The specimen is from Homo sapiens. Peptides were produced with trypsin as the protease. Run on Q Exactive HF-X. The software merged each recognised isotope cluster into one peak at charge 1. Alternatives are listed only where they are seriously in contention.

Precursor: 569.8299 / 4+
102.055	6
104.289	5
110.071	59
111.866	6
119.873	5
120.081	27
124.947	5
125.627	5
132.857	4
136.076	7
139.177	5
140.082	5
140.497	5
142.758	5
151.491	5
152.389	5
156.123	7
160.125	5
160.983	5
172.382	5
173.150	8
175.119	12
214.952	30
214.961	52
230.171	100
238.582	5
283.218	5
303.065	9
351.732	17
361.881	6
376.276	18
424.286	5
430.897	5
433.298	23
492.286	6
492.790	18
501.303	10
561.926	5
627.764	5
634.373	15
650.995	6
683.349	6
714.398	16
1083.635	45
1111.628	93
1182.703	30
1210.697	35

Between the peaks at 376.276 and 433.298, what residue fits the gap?
The match is glycine (G): gap 57.022, residue mass 57.021.

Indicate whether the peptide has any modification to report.
Yes (a TMT 6/10/11-plex tag on the N-terminus, a TMT 6/10/11-plex tag on K1 and a TMT 6/10/11-plex tag on K15).

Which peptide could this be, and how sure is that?
1. (tmt)-K(tmt)DHSGQVFSVVSNGK(tmt): 0.99

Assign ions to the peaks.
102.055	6 ?
104.289	5 ?
110.071	59 H immonium
111.866	6 ?
119.873	5 ?
120.081	27 F immonium
124.947	5 ?
125.627	5 ?
132.857	4 ?
136.076	7 ?
139.177	5 ?
140.082	5 ?
140.497	5 ?
142.758	5 ?
151.491	5 ?
152.389	5 ?
156.123	7 ?
160.125	5 ?
160.983	5 ?
172.382	5 ?
173.150	8 ?
175.119	12 ?
214.952	30 ?
214.961	52 ?
230.171	100 tag ion
238.582	5 ?
283.218	5 ?
303.065	9 ?
351.732	17 b2^2+
361.881	6 ?
376.276	18 y1
424.286	5 ?
430.897	5 ?
433.298	23 y2
492.286	6 b5^2+
492.790	18 ?
501.303	10 ?
561.926	5 ?
627.764	5 ?
634.373	15 y4
650.995	6 ?
683.349	6 ?
714.398	16 ?
1083.635	45 a6
1111.628	93 b6
1182.703	30 a7
1210.697	35 b7

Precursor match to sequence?
Against the calculated m/z of 569.8296, the error is +0.5 ppm.

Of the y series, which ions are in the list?
y1, y2 and y4.

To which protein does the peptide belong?
Thrombospondin-1 (THBS1, P07996), residues 110 to 124.

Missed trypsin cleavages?
1 missed: after K1.